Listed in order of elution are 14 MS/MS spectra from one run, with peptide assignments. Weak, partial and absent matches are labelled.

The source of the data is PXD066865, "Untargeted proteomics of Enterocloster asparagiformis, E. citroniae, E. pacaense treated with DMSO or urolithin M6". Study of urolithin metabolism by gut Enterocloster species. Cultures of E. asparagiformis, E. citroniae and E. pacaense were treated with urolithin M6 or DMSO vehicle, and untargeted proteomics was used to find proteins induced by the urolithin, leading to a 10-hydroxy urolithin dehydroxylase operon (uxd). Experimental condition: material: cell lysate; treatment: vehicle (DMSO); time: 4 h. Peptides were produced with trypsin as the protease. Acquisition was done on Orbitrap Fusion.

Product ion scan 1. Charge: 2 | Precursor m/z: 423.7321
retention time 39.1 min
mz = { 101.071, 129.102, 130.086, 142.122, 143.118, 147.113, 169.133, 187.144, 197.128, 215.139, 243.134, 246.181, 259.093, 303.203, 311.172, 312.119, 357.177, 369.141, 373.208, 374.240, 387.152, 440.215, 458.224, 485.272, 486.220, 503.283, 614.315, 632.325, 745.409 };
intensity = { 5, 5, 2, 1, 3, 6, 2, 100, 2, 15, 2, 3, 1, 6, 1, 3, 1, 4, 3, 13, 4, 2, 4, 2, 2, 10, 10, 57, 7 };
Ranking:
#1 TLEEAGVK (99%)
Peaks accounted for: 147.113 [y1], 246.181 [y2], 303.203 [y3], 374.240 [y4], 503.283 [y5], 632.325 [y6], 745.409 [y7], 373.208 [y7++], 215.139 [b2], 129.102 [y1-H2O], 130.086 [y1-NH3], 485.272 [y5-H2O], 614.315 [y6-H2O], 197.128 [b2-H2O], 187.144 [a2], 243.134 [int. LE], 259.093 [int. EE], 357.177 [int. EAGV], 387.152 [int. EEAG]

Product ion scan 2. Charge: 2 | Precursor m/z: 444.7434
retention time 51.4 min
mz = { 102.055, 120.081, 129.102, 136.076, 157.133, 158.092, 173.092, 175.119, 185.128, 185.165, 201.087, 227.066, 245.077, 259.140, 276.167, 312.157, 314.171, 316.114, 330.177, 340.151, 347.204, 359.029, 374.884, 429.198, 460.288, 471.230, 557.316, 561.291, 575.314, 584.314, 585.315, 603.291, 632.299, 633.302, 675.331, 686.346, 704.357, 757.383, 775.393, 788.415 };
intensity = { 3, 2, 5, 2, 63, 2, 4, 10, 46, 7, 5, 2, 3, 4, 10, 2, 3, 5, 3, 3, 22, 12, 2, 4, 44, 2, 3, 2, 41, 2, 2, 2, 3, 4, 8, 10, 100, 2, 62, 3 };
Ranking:
#1 LAEDLATR (99%)
Peaks accounted for: 175.119 [y1], 276.167 [y2], 347.204 [y3], 460.288 [y4], 575.314 [y5], 704.357 [y6], 775.393 [y7], 185.128 [b2], 314.171 [b3], 429.198 [b4], 158.092 [y1-NH3], 259.140 [y2-NH3], 330.177 [y3-NH3], 686.346 [y6-H2O], 757.383 [y7-H2O], 157.133 [a2], 173.092 [int. AT], 201.087 [int. AE], 227.066 [int. ED-H2O], 245.077 [int. ED], 316.114 [int. AED], 102.055 [imm E]

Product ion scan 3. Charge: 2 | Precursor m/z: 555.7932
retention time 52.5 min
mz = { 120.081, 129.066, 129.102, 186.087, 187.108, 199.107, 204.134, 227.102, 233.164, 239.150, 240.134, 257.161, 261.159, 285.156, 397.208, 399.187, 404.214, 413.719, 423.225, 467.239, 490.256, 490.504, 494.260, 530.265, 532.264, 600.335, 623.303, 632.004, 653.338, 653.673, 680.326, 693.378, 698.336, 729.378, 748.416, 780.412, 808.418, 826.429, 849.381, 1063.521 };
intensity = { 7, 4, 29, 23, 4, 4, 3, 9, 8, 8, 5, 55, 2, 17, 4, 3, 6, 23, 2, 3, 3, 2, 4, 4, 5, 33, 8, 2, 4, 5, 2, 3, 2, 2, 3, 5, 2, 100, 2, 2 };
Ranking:
#1 GAGVPEPVAEGK (99%)
Peaks accounted for: 204.134 [y2], 404.214 [y4], 600.335 [y6], 729.378 [y7], 826.429 [y8], 413.719 [y8++], 129.066 [b2], 186.087 [b3], 285.156 [b4], 129.102 [y1-H2O], 187.108 [y2-NH3], 808.418 [y8-H2O], 257.161 [a4], 199.107 [int. PE-CO], 227.102 [int. PE], 397.208 [int. EPVA], 423.225 [int. VPEP], 494.260 [int. PEPVA], 623.303 [int. PEPVAE]

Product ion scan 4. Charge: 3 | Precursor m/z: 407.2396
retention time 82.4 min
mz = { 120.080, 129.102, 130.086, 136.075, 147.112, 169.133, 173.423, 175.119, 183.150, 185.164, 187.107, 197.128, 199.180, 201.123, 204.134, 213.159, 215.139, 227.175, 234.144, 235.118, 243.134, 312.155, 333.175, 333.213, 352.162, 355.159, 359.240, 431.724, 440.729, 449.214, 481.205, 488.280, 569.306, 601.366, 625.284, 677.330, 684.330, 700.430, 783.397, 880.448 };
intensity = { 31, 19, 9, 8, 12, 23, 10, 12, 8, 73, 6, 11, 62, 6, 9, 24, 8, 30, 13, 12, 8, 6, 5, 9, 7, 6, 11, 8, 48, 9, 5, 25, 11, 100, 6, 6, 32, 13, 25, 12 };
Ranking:
#1 LLLPVDHVEGK (99%)
Peaks accounted for: 147.112 [y1], 204.134 [y2], 333.175 [y3], 569.306 [y5], 684.330 [y6], 783.397 [y7], 880.448 [y8], 440.729 [y8++], 227.175 [b2], 129.102 [y1-H2O], 130.086 [y1-NH3], 187.107 [y2-NH3], 431.724 [y8-H2O++], 199.180 [a2], 312.155 [int. PVD], 352.162 [int. VDH], 449.214 [int. PVDH], 481.205 [int. DHVE]

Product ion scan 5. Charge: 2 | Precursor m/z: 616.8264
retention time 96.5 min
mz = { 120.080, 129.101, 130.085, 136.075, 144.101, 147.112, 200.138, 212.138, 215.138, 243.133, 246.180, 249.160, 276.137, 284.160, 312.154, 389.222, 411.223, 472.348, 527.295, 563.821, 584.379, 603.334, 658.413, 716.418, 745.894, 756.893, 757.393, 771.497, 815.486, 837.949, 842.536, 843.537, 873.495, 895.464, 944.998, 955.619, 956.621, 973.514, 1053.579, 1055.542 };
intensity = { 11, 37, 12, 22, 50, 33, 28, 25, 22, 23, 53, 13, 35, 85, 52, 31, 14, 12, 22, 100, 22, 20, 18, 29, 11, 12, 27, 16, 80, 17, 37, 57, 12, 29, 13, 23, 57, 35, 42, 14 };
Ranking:
#1 [+42.0106]-M[+15.9949]DIVLLEDVK (99%)
Peaks accounted for: 147.112 [y1], 246.180 [y2], 603.334 [y5], 716.418 [y6], 815.486 [y7], 129.101 [y1-H2O], 130.085 [y1-NH3]
Likely co-fragmented peptide: M[+15.9949]KLAIADILVK [z=2] - 276.137 [b2], 389.222 [b3], 472.348 [y4], 658.413 [y6], 771.497 [y7], 842.536 [y8], 955.619 [y9]

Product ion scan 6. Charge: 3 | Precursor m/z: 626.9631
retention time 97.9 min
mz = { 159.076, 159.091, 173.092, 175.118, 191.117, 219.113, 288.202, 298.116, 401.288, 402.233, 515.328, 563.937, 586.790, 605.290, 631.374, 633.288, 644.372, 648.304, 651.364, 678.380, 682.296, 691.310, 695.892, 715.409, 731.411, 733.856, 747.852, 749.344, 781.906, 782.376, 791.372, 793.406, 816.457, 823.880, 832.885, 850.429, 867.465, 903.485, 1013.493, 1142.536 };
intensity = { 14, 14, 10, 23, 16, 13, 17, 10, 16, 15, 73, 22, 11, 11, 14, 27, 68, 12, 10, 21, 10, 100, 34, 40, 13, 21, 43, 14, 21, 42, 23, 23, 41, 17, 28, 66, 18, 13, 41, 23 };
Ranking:
#1 YSISNTAEYGDYITGPK (90%)
Peaks accounted for: 402.233 [y4], 678.380 [y6], 793.406 [y7], 850.429 [y8], 1013.493 [y9], 1142.536 [y10], 749.344 [y14-H2O++], 648.304 [b6-H2O]

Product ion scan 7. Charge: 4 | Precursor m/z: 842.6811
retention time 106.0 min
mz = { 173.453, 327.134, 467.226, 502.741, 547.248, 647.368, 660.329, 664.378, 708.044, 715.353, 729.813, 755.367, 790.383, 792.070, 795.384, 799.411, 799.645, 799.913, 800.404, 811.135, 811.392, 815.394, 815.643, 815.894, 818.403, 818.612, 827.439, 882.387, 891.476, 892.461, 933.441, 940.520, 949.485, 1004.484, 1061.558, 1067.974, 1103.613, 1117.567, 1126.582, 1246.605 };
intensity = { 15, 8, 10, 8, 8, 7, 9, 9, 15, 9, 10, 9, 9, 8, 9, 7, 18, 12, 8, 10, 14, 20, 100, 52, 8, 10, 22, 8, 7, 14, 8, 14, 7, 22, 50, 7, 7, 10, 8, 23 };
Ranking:
#1 RAAEGTEFAALEPQLEGPTALAVSKEDATAPAR (60%)
#2 something unlisted (40%)
Peaks accounted for: 892.461 [y18++], 1061.558 [y21++], 708.044 [y21+++], 933.441 [b9], 467.226 [b9++], 1004.484 [b10], 502.741 [b10++], 1117.567 [b11], 1246.605 [b12], 1126.582 [y11-H2O]

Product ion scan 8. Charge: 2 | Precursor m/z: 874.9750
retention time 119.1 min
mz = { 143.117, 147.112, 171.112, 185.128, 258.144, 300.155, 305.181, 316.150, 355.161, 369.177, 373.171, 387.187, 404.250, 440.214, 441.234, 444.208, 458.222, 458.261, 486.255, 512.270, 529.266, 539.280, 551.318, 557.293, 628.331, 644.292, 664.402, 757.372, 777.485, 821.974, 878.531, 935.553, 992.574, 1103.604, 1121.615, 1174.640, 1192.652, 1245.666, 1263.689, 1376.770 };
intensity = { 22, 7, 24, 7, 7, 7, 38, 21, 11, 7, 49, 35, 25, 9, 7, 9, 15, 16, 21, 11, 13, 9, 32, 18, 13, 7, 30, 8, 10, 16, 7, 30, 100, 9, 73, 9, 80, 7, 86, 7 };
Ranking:
#1 AVSDIAAEGGTILFVGTK (99%)
Peaks accounted for: 147.112 [y1], 305.181 [y3], 404.250 [y4], 551.318 [y5], 664.402 [y6], 777.485 [y7], 878.531 [y8], 935.553 [y9], 992.574 [y10], 1121.615 [y11], 1192.652 [y12], 1263.689 [y13], 1376.770 [y14], 171.112 [b2], 258.144 [b3], 373.171 [b4], 486.255 [b5], 557.293 [b6], 628.331 [b7], 757.372 [b8], 1103.604 [y11-H2O], 1174.640 [y12-H2O], 355.161 [b4-H2O], 539.280 [b6-H2O], 143.117 [a2], 458.261 [a5], 185.128 [int. IA], 300.155 [int. DIA], 316.150 [int. SDI], 387.187 [int. SDIA]

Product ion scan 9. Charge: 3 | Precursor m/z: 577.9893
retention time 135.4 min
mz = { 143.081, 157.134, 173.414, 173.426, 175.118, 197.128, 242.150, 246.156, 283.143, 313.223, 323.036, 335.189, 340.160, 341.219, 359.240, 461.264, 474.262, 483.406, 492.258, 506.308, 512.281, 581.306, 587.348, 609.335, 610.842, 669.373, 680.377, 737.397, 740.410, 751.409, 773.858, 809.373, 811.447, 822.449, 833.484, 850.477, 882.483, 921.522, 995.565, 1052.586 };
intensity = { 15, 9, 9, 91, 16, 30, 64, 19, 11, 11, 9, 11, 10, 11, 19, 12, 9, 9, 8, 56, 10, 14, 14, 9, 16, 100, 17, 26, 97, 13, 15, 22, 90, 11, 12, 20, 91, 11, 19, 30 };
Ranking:
#1 AAVVGGGPAGLAAAYFLAR (99%)
Peaks accounted for: 175.118 [y1], 246.156 [y2], 359.240 [y3], 506.308 [y4], 669.373 [y5], 335.189 [y5++], 740.410 [y6], 811.447 [y7], 882.483 [y8], 995.565 [y9], 1052.586 [y10], 610.842 [y12++], 143.081 [b2], 242.150 [b3], 341.219 [b4], 512.281 [b7], 609.335 [b8], 680.377 [b9], 737.397 [b10], 850.477 [b11], 921.522 [b12], 822.449 [y18-NH3++], 313.223 [a4]

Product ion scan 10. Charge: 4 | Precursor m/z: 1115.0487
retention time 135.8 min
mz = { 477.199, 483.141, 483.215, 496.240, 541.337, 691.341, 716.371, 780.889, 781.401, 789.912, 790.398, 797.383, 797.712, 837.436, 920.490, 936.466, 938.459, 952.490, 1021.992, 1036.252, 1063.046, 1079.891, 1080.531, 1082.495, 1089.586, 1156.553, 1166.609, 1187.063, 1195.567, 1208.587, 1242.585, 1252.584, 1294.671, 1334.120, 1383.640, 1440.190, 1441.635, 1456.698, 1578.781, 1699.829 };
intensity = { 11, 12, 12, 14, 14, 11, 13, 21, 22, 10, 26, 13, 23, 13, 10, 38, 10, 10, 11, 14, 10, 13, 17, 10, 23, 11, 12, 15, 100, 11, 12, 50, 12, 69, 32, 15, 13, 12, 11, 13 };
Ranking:
#1 AKIDLSQYGITGTTEIVYNPSYETLFEEETKPTLEGYEK (90%)
Peaks accounted for: 496.240 [y4], 936.466 [y8], 1294.671 [y11], 1699.829 [y14], 1021.992 [y17++], 1195.567 [y20++], 797.383 [y20+++], 1252.584 [y21++], 1334.120 [y22++], 1383.640 [y23++], 1440.190 [y24++], 541.337 [b5], 1089.586 [b10], 1578.781 [b15], 789.912 [b15++], 1187.063 [y20-NH3++], 716.371 [b14-H2O++], 780.889 [b15-H2O++], 781.401 [b15-NH3++], 837.436 [b16-H2O++], 477.199 [int. PSYE], 797.712 [y20+++ isotope]

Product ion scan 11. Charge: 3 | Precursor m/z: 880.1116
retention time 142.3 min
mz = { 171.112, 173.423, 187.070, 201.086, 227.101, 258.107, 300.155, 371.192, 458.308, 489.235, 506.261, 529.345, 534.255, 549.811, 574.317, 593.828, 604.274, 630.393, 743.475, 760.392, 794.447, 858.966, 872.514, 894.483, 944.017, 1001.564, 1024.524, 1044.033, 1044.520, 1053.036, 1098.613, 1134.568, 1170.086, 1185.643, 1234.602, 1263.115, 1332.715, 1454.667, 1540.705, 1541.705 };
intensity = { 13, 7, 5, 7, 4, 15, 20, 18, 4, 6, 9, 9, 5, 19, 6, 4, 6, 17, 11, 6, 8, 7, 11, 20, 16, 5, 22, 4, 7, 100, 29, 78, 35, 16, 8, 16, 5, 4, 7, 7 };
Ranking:
#1 LGEAYGC[+58.0055]VAERVFSPEELTAALVR (90%)
Peaks accounted for: 458.308 [y4], 529.345 [y5], 630.393 [y6], 743.475 [y7], 872.514 [y8], 1001.564 [y9], 1098.613 [y10], 549.811 [y10++], 1185.643 [y11], 1332.715 [y12], 794.447 [y14++], 858.966 [y15++], 894.483 [y16++], 944.017 [y17++], 1024.524 [y18++], 1053.036 [y19++], 1134.568 [y20++], 1170.086 [y21++], 1234.602 [y22++], 1263.115 [y23++], 171.112 [b2], 300.155 [b3], 371.192 [b4], 534.255 [b5], 604.274 [b11++], 1540.705 [b14], 1044.033 [y19-H2O++], 1044.520 [y19-NH3++], 506.261 [a5], 187.070 [int. GE], 201.086 [int. EA], 227.101 [int. PE], 258.107 [int. GEA], 1541.705 [b14 isotope]

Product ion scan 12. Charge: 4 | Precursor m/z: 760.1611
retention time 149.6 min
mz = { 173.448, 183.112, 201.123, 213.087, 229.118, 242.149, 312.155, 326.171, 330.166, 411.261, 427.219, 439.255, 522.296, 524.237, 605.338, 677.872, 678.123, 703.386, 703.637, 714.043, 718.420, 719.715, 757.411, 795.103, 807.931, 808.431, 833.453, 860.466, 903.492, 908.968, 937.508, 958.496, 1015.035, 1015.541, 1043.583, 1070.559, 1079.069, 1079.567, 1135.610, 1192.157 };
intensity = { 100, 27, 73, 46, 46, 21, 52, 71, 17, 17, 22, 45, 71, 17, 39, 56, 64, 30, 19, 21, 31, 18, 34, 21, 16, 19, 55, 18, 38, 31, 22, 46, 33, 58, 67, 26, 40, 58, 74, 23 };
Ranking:
#1 EVTPDLIIQIVSDHYGLTPLDISSQKR (99%)
Peaks accounted for: 605.338 [y5], 718.420 [y6], 833.453 [y7], 1043.583 [y9], 522.296 [y9++], 807.931 [y14++], 908.968 [y16++], 958.496 [y17++], 1015.035 [y18++], 1079.069 [y19++], 719.715 [y19+++], 1135.610 [y20++], 757.411 [y20+++], 1192.157 [y21++], 795.103 [y21+++], 903.492 [y24+++], 677.872 [y24++++], 229.118 [b2], 330.166 [b3], 427.219 [b4], 1070.559 [y19-NH3++], 312.155 [b3-H2O], 524.237 [b5-H2O], 201.123 [a2], 213.087 [int. PD], 242.149 [int. IQ], 326.171 [int. PDL], 439.255 [int. PDLI], 678.123 [y24++++ isotope], 808.431 [y14++ isotope], 1015.541 [y18++ isotope], 1079.567 [y19++ isotope]

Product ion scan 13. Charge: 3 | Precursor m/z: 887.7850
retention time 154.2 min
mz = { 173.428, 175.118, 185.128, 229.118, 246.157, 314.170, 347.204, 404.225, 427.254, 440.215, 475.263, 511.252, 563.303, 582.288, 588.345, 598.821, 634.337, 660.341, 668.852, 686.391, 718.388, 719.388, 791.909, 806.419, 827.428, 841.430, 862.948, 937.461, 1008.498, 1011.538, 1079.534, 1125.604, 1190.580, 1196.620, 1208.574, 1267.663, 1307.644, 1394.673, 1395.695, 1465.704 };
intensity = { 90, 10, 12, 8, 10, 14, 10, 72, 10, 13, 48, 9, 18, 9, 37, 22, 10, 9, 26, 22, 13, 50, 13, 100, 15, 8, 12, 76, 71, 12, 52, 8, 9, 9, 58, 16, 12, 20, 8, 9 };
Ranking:
#1 IAELKMPDLNAASVEAAMSMIAGTAR (99%)
Peaks accounted for: 175.118 [y1], 246.157 [y2], 347.204 [y3], 404.225 [y4], 475.263 [y5], 588.345 [y6], 719.388 [y7], 806.419 [y8], 937.461 [y9], 1008.498 [y10], 1079.534 [y11], 1208.574 [y12], 1307.644 [y13], 1394.673 [y14], 1465.704 [y15], 185.128 [b2], 314.170 [b3], 427.254 [b4], 686.391 [b6], 1125.604 [b10], 563.303 [b10++], 1196.620 [b11], 598.821 [b11++], 1267.663 [b12], 634.337 [b12++], 791.909 [b15++], 827.428 [b16++], 862.948 [b17++], 668.852 [b13-H2O++], 718.388 [b14-H2O++], 229.118 [int. DL], 440.215 [int. PDLN], 511.252 [int. PDLNA], 582.288 [int. PDLNAA]

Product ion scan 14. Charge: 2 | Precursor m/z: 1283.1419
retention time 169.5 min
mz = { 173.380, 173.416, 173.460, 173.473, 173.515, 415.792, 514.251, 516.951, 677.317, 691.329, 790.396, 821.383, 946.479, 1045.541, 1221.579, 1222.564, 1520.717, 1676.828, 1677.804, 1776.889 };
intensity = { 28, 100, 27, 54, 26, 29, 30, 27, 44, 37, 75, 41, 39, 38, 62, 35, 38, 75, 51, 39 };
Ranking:
#1 VGEDIYIVGVDALTEAVQNVM[+15.9949]EGK (90%)
Peaks accounted for: 821.383 [y7], 1221.579 [y11], 1520.717 [y14], 1676.828 [y16], 514.251 [b5], 677.317 [b6], 790.396 [b7], 946.479 [b9], 1045.541 [b10]